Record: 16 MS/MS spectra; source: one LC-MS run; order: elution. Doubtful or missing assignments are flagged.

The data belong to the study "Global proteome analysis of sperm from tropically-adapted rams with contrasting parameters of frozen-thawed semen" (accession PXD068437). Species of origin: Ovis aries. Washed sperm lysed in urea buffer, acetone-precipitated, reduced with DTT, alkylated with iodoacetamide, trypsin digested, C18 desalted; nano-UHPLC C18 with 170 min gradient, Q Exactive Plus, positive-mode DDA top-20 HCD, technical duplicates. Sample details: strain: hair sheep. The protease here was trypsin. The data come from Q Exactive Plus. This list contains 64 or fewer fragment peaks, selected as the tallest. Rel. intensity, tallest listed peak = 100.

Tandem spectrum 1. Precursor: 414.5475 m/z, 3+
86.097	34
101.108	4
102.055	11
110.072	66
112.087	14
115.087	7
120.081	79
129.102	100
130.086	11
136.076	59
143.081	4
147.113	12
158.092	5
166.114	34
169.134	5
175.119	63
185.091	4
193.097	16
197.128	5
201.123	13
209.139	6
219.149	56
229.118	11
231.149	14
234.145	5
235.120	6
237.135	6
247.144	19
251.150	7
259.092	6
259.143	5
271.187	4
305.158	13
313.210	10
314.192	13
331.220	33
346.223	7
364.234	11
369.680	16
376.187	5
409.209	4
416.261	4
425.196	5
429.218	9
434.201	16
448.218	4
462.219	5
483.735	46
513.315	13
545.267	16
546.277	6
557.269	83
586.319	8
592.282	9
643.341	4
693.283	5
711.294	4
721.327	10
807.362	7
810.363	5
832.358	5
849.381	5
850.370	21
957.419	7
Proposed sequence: KFVEEYDRR [secure]
Error: +0.5 ppm
Cleavages seen: 7 of 8
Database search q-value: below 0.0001
Precursor neutral mass: 1240.621 Da
Matched peaks: y1 at 175.119, y2 at 331.220, y2^2+ at 166.114, y4^2+ at 305.158, y5^2+ at 369.680, y6^2+ at 434.201, y7^2+ at 483.735, y8^2+ at 557.269, y1-17 at 158.092, y2-18 at 313.210, y2-17 at 314.192, y3-17 at 429.218, y4-17 at 592.282, y5-17 at 721.327, y6-18 at 849.381, y6-17 at 850.370, y6-18^2+ at 425.196, b2-17 at 259.143, a1 at 101.108, int(VE-28) at 201.123, int(FV-28) at 219.149, int(VE) at 229.118, int(FV) at 247.144, int(EE) at 259.092, int(FVE) at 376.187, imm. E at 102.055, imm. R-17 at 112.087, imm. F at 120.081, imm. Y at 136.076

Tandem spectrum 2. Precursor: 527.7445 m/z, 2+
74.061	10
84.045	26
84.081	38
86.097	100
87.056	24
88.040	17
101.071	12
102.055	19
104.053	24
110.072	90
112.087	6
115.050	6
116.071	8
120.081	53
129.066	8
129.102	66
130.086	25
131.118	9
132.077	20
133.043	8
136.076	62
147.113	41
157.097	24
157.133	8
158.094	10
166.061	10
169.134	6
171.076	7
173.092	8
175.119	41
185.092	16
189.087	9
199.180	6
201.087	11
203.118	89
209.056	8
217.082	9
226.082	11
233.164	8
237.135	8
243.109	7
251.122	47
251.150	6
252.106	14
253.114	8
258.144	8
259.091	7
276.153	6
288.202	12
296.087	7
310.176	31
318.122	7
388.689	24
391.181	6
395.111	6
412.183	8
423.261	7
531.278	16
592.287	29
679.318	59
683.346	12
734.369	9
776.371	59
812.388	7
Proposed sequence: FMPSGTVC[+57.0215]R [probable]
Error: +0.8 ppm
Cleavages seen: 4 of 8
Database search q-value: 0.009
Precursor neutral mass: 1053.474 Da
Matched peaks: y1 at 175.119, y5 at 592.287, y6 at 679.318, y7 at 776.371, y7^2+ at 388.689, y1-17 at 158.094, y2-17 at 318.122, a2 at 251.122, int(GTV) at 258.144, imm. T at 74.061, imm. M at 104.053, imm. R-17 at 112.087, imm. F at 120.081, imm. C(cam) at 133.043

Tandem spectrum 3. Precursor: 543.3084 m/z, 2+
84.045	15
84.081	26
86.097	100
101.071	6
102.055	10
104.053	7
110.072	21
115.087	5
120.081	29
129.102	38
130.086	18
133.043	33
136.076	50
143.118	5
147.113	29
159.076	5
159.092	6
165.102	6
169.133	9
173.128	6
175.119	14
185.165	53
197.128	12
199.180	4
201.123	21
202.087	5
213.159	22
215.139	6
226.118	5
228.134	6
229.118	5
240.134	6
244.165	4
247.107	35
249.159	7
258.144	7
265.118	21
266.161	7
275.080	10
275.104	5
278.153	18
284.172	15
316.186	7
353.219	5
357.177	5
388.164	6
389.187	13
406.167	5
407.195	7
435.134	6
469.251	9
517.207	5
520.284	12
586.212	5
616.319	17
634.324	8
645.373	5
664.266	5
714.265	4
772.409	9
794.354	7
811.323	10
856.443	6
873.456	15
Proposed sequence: VLTGVFGQHK [secure]
Error: -0.6 ppm
Cleavages seen: 6 of 9
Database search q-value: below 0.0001
Precursor neutral mass: 1084.602 Da
Matched peaks: y1 at 147.113, y2 at 284.172, y4 at 469.251, y5 at 616.319, y7 at 772.409, y8 at 873.456, b2 at 213.159, y1-18 at 129.102, y1-17 at 130.086, y2-18 at 266.161, b4-18 at 353.219, a2 at 185.165, int(TGV-18) at 240.134, int(TGV) at 258.144, imm. Q-17 at 84.045, imm. K-17 at 84.081, imm. L/I at 86.097, imm. Q at 101.071, imm. H at 110.072, imm. F at 120.081

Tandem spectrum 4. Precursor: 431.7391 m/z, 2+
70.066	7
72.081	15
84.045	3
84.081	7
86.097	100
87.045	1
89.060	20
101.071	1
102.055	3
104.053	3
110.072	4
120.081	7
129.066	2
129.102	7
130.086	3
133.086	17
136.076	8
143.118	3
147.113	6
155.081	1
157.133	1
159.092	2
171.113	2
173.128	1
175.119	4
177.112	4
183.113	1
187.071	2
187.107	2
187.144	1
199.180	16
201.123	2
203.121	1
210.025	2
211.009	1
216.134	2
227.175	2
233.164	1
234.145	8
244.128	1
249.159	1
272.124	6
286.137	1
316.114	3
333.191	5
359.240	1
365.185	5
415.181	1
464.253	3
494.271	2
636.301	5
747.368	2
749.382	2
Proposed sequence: LLGDVMSK [secure]
Error: +0.8 ppm
Cleavages seen: 6 of 7
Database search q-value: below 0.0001
Precursor neutral mass: 861.464 Da
Matched peaks: y1 at 147.113, y2 at 234.145, y3 at 365.185, y4 at 464.253, y6 at 636.301, y7 at 749.382, b2 at 227.175, y1-18 at 129.102, y1-17 at 130.086, y2-18 at 216.134, a2 at 199.180, int(LG-28) at 143.118, int(LG) at 171.113, int(GDV) at 272.124, int(LGD) at 286.137, imm. V at 72.081, imm. K-17 at 84.081, imm. L/I at 86.097, imm. M at 104.053

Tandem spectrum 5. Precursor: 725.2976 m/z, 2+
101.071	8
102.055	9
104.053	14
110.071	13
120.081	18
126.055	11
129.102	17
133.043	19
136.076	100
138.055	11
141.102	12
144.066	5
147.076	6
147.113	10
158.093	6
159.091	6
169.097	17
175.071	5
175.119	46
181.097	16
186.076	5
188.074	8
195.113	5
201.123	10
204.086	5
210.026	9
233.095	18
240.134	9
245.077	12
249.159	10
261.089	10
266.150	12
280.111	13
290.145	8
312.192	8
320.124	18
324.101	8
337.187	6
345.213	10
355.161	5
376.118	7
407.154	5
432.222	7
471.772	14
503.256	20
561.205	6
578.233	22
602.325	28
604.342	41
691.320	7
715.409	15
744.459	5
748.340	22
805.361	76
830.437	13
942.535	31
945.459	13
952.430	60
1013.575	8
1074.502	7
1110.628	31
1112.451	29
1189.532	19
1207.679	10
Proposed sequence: SSYC[+57.0215]FGGIC[+57.0215]QDR [secure]
Error: -0.4 ppm
Cleavages seen: 9 of 11
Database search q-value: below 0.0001
Precursor neutral mass: 1448.581 Da
Matched peaks: y1 at 175.119, y2 at 290.145, y4 at 578.233, y5 at 691.320, y6 at 748.340, y7 at 805.361, y8 at 952.430, y9 at 1112.451, b2 at 175.071, y1-17 at 158.093, y4-17 at 561.205, b3-18 at 320.124, a2 at 147.076, int(YC[+57.0215]) at 324.101, imm. Q at 101.071, imm. F at 120.081, imm. C(cam) at 133.043, imm. Y at 136.076

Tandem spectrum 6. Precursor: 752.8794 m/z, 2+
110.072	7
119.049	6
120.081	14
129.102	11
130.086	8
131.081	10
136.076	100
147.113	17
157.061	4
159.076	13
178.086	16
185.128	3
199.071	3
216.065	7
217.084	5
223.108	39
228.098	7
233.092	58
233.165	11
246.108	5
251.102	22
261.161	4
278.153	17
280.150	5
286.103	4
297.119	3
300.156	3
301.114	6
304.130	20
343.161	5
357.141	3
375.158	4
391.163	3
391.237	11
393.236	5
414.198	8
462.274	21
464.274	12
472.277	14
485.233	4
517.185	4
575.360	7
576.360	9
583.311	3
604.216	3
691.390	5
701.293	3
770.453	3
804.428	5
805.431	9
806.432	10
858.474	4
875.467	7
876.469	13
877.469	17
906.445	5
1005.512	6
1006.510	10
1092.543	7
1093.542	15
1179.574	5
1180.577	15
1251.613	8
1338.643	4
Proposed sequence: FLEDTEGIQPEVK [probable]
Error: -1.0 ppm
Cleavages seen: 4 of 12
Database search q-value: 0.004
Precursor neutral mass: 1503.744 Da
Matched peaks: y1 at 147.113, y4 at 472.277, y7 at 770.453, b2 at 261.161, y1-18 at 129.102, y1-17 at 130.086, y5-17 at 583.311, a2 at 233.165, imm. F at 120.081

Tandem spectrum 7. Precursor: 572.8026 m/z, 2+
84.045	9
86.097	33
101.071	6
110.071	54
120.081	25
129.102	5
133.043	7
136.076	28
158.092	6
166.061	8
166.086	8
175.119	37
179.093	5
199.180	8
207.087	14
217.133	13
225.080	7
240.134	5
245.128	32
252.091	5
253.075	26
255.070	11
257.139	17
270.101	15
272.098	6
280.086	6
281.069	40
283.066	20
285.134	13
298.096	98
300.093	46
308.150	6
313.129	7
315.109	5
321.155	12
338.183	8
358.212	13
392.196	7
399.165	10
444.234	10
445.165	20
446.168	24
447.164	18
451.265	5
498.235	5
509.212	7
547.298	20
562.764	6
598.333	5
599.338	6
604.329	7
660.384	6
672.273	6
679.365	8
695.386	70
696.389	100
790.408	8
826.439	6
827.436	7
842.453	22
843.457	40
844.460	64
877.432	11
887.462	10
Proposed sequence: GTVPWDVVGSK [probable]
Error: -1.6 ppm
Cleavages seen: 3 of 10
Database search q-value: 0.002
Precursor neutral mass: 1143.591 Da
Matched peaks: y6 at 604.329, y7 at 790.408, y8 at 887.462, y8^2+ at 444.234, y1-18 at 129.102, b3-18 at 240.134

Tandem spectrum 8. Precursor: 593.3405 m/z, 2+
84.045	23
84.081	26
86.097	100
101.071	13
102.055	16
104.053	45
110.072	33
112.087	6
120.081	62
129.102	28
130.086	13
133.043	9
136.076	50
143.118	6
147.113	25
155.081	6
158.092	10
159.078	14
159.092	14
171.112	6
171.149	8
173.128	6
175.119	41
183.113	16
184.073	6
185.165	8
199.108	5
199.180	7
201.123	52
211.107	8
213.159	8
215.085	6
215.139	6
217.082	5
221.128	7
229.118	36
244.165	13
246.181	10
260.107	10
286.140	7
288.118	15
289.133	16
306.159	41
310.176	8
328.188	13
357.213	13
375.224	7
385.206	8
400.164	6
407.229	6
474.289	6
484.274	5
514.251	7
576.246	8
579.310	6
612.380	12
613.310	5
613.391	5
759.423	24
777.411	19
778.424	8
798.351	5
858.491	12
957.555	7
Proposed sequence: EVVVGDLVEVK [secure]
Error: +1.0 ppm
Cleavages seen: 8 of 10
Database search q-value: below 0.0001
Precursor neutral mass: 1184.666 Da
Matched peaks: y1 at 147.113, y2 at 246.181, y3 at 375.224, y4 at 474.289, y7 at 759.423, y8 at 858.491, y9 at 957.555, b2 at 229.118, b3 at 328.188, b5 at 484.274, y1-18 at 129.102, y1-17 at 130.086, y3-18 at 357.213, b2-18 at 211.107, b3-18 at 310.176, a1 at 102.055, a2 at 201.123, int(GDL) at 286.140, int(VGDL) at 385.206, imm. E-18 at 84.045, imm. K-17 at 84.081, imm. L/I at 86.097

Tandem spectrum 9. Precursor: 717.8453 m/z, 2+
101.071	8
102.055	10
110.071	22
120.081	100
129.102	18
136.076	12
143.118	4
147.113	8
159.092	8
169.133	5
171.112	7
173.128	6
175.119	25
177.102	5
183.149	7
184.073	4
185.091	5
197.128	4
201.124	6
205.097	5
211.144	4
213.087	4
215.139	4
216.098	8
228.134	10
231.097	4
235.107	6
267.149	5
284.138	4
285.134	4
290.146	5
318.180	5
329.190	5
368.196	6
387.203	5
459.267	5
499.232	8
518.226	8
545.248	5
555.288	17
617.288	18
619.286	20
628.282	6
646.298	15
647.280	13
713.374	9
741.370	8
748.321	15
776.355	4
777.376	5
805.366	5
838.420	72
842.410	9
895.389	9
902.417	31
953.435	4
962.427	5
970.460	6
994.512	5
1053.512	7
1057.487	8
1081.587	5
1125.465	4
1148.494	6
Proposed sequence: LGFSQPWPEAM[+15.9949]R [secure]
Error: -0.1 ppm
Cleavages seen: 6 of 11
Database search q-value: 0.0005
Precursor neutral mass: 1433.676 Da
Matched peaks: y1 at 175.119, y5 at 619.286, y6 at 805.366, y7 at 902.417, b2 at 171.112, b3 at 318.180, y5-64 at 555.288, y6-64 at 741.370, y7-64 at 838.420, y9-64 at 1053.512, b4-18 at 387.203, a2 at 143.118, int(SQPW) at 499.232, imm. Q at 101.071, imm. E at 102.055, imm. F at 120.081, imm. W at 159.092

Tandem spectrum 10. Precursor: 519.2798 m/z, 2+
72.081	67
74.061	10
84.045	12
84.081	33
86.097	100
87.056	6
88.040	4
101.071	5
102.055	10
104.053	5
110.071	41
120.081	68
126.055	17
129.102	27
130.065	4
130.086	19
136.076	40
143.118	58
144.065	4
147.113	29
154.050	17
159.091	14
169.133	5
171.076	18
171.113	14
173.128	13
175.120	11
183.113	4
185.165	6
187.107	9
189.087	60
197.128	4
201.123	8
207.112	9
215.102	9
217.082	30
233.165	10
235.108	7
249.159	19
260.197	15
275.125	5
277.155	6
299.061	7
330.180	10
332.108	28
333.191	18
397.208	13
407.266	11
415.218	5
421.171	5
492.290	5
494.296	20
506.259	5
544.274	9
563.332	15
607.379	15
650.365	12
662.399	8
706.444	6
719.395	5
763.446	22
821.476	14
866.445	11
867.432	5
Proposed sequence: SEDVISFLK [secure]
Error: +0.9 ppm
Cleavages seen: 7 of 8
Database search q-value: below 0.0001
Precursor neutral mass: 1036.545 Da
Matched peaks: y1 at 147.113, y2 at 260.197, y3 at 407.266, y4 at 494.296, y5 at 607.379, y6 at 706.444, y7 at 821.476, b2 at 217.082, b3 at 332.108, y1-18 at 129.102, y1-17 at 130.086, a2 at 189.087, int(IS-28) at 173.128, int(IS-18) at 183.113, int(DV-28) at 187.107, int(IS) at 201.123, int(SF-28) at 207.112, int(DV) at 215.102, int(SF) at 235.108, int(DVIS) at 415.218, imm. V at 72.081, imm. E-18 at 84.045, imm. K-17 at 84.081, imm. L/I at 86.097, imm. D at 88.040, imm. E at 102.055, imm. F at 120.081

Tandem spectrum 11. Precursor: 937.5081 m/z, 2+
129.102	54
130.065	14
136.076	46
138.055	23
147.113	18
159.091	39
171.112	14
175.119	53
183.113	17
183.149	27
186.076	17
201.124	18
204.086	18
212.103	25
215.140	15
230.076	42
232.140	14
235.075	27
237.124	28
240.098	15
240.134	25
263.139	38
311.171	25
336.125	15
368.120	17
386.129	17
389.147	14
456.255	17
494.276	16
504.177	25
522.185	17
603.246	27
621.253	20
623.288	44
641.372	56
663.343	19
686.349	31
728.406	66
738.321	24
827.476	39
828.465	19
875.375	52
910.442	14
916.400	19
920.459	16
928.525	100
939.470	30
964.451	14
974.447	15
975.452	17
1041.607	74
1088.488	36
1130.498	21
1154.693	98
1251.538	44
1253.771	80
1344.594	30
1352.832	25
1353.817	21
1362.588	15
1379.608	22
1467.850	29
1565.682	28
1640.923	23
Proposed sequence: SM[+15.9949]TADVVLLTVSGPALQR [secure]
Error: +2.0 ppm
Cleavages seen: 12 of 17
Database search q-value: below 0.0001
Precursor neutral mass: 1873.002 Da
Matched peaks: y1 at 175.119, y6 at 641.372, y7 at 728.406, y8 at 827.476, y9 at 928.525, y10 at 1041.607, y11 at 1154.693, y12 at 1253.771, y13 at 1352.832, y14 at 1467.850, b2 at 235.075, b3 at 336.125, b5 at 522.185, b6 at 621.253, y9-17^2+ at 456.255, b4-18 at 389.147, b5-18 at 504.177, b6-18 at 603.246, int(TV-18) at 183.113, int(TV) at 201.124, int(LT) at 215.140

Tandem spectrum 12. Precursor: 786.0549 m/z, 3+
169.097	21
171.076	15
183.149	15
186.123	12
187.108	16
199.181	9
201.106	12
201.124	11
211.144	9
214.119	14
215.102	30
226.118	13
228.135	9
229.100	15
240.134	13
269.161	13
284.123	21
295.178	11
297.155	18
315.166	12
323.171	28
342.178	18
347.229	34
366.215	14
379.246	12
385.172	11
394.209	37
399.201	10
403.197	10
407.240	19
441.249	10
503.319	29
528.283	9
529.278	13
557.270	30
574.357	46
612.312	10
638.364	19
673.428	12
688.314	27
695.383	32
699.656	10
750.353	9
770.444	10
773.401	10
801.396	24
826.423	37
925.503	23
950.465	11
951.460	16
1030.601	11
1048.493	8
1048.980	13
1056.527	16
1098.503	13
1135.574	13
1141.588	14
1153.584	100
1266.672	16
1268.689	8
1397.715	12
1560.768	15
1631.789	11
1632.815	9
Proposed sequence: VDSTPGPAAYMLPMVMGPHTVGK [secure]
Error: +0.1 ppm
Cleavages seen: 11 of 22
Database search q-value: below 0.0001
Precursor neutral mass: 2355.143 Da
Matched peaks: y6 at 638.364, y7 at 695.383, y8 at 826.423, y9 at 925.503, y10 at 1056.527, y11 at 1153.584, y12 at 1266.672, y13 at 1397.715, y14 at 1560.768, y15 at 1631.789, b2 at 215.102, y2-18 at 186.123, y11-18 at 1135.574, b3-18 at 284.123, b4-18 at 385.172, a2 at 187.108, int(GPA) at 226.118, int(PAA) at 240.134, int(GPAA) at 297.155, int(PGPA) at 323.171, int(PGPAA) at 394.209, int(PAAY) at 403.197, int(PGPAAY) at 557.270

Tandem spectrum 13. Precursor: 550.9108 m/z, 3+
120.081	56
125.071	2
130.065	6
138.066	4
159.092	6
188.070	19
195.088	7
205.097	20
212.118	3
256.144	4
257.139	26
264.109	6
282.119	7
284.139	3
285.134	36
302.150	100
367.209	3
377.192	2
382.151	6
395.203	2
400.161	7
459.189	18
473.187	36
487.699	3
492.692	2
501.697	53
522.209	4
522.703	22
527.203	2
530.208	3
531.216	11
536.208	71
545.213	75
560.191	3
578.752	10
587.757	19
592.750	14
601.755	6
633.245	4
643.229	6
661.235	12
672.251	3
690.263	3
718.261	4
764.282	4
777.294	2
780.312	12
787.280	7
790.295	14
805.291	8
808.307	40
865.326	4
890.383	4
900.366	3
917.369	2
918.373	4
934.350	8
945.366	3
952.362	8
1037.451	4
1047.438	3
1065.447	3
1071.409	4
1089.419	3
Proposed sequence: M[+15.9949]LSTLSQC[+57.0215]EFSM[+15.9949]GK [uncertain]
Precursor neutral mass: 1649.711 Da
Matched peaks: y8^2+ at 501.697, y9 at 1089.419, y9^2+ at 545.213, y10^2+ at 601.755, y5-18^2+ at 284.139, y8-18^2+ at 492.692, y9-18 at 1071.409, y9-18^2+ at 536.208, y10-18^2+ at 592.750, imm. F at 120.081

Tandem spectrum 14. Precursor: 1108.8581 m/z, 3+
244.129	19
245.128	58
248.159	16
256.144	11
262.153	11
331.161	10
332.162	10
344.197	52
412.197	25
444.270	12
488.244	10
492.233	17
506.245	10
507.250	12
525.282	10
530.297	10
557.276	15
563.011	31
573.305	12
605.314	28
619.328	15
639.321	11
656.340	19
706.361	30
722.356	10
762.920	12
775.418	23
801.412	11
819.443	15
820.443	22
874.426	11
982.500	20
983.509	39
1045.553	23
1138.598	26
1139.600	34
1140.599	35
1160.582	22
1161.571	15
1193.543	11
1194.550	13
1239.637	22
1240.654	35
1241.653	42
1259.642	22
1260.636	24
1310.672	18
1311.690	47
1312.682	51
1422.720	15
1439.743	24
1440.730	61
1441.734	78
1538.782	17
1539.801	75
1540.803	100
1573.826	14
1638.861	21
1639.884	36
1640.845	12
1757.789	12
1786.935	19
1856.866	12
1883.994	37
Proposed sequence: MNEDTGSDYITPWQLSQVVDGGGVGIIEESK [uncertain]
Precursor neutral mass: 3323.552 Da
Matched peaks: y4 at 492.233, y5 at 605.314, y7 at 775.418, y11 at 1045.553, y12 at 1160.582, y13 at 1259.642, y16 at 1573.826, y13-18 at 1241.653, y13 isotope at 1260.636

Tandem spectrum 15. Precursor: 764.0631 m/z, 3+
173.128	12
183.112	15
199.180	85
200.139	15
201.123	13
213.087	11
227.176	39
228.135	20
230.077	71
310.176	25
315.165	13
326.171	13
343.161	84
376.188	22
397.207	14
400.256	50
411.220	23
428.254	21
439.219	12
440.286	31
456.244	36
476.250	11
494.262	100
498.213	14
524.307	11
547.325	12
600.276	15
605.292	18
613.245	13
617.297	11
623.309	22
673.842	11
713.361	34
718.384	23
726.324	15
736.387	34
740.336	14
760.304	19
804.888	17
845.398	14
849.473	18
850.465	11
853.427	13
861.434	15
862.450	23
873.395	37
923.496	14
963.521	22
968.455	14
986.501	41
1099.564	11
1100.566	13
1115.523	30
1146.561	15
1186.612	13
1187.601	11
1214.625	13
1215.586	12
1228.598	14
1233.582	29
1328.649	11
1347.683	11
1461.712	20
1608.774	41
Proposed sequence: ILDNLIFDLSC[+57.0215]HIIEPSYK [secure]
Error: -1.8 ppm
Cleavages seen: 14 of 18
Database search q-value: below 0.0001
Precursor neutral mass: 2289.167 Da
Matched peaks: y2 at 310.176, y3 at 397.207, y4 at 494.262, y5 at 623.309, y6 at 736.387, y7 at 849.473, y9 at 1146.561, y10 at 1233.582, y10^2+ at 617.297, y11^2+ at 673.842, y12 at 1461.712, y13 at 1608.774, y13^2+ at 804.888, y14^2+ at 861.434, b2 at 227.176, b4 at 456.244, y4-18 at 476.250, y5-18 at 605.292, y6-18 at 718.384, y10-18 at 1215.586, b4-17 at 439.219, a2 at 199.180, int(LS-28) at 173.128, int(LS-18) at 183.112, int(NL-28) at 200.139, int(LS) at 201.123, int(NL) at 228.135, int(DN) at 230.077, int(LDN) at 343.161, int(IFD) at 376.188, int(LSC[+57.0215]H) at 498.213
Probable second peptide in the scan: FLSHDIPLFSGITSDLFPGVK, charge 3, m/z 764.08; its peaks: y4 at 400.256, y5 at 547.325, b5 at 600.276, b6 at 713.361, b8 at 923.496, b11 at 1214.625

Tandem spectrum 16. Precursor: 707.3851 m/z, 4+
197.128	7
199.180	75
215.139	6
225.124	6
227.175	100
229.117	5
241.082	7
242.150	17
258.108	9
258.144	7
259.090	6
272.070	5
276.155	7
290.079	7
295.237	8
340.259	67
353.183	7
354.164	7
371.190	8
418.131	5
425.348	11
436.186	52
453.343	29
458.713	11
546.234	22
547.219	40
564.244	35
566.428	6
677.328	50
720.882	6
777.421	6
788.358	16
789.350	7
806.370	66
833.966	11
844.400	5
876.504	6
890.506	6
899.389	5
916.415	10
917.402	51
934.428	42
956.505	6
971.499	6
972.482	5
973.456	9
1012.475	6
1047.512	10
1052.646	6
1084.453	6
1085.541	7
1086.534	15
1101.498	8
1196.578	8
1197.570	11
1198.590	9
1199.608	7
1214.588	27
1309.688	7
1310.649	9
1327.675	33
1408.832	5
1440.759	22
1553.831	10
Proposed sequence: LLLLLQDKDKEVEELLQEIQC[+57.0215]EK [secure]
Error: +0.6 ppm
Cleavages seen: 13 of 22
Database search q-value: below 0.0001
Protein match: Outer dense fiber of sperm tails 2 (ODF2, A0AC11E7G9)
Precursor neutral mass: 2825.511 Da
Matched peaks: y2 at 276.155, y3 at 436.186, y4 at 564.244, y5 at 677.328, y6 at 806.370, y7 at 934.428, y8 at 1047.512, b2 at 227.175, b3 at 340.259, b4 at 453.343, b5 at 566.428, b12 at 1408.832, b14^2+ at 833.966, b15^2+ at 890.506, y2-18 at 258.144, y4-18 at 546.234, y4-17 at 547.219, y6-18 at 788.358, y6-17 at 789.350, y7-18 at 916.415, y7-17 at 917.402, y7-18^2+ at 458.713, a2 at 199.180, a4 at 425.348, int(EV) at 229.117, int(EE-18) at 241.082, int(LQ) at 242.150, int(QE) at 258.108, int(EE) at 259.090, int(C[+57.0215]E-18) at 272.070, int(C[+57.0215]E) at 290.079, int(LQE-18) at 353.183, int(LQE) at 371.190